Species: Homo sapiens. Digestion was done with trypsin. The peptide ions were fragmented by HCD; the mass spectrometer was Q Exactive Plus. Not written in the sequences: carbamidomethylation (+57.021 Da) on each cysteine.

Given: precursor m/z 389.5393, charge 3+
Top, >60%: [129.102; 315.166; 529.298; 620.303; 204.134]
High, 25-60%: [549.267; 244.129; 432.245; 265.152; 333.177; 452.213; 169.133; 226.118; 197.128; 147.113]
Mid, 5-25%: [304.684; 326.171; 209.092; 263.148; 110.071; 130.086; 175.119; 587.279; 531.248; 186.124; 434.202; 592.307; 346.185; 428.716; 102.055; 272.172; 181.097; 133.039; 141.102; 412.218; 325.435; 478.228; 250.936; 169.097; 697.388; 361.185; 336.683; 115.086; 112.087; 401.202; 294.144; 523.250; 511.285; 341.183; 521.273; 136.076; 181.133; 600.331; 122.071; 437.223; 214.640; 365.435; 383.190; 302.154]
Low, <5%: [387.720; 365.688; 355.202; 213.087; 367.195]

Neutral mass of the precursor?
1165.596 Da, found by subtracting 1.00728 from the m/z and multiplying the difference by 3.

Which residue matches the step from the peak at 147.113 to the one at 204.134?
The residue matching the gap of 57.021 is glycine (G), residue mass 57.021.

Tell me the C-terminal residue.
Lysine [K].

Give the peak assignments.
147.11 y1, 204.13 y2, 333.18 y3, 432.25 y4, 529.30 y5, 265.15 y5 2+, 600.33 y6, 697.39 y7, 129.10 y1-H2O, 130.09 y1-NH3, 186.12 y2-H2O, 315.17 y3-H2O, 511.29 y5-H2O, 209.09 b2-H2O, 452.21 b4-H2O, 549.27 b5-H2O, 620.30 b6-H2O, 102.06 a1, 141.10 int PA-CO, 169.10 int PA, 169.13 int PV-CO, 197.13 int PV, 213.09 int PD, 244.13 int DK, 326.17 int PVE, 341.18 int PDK, 383.19 int PVEG, 412.22 int DKPA

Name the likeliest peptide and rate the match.
EPDKPAPVEGK
Certainty: 99%

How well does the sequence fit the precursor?
With a calculated m/z of 389.5399, the error comes to -1.6 ppm.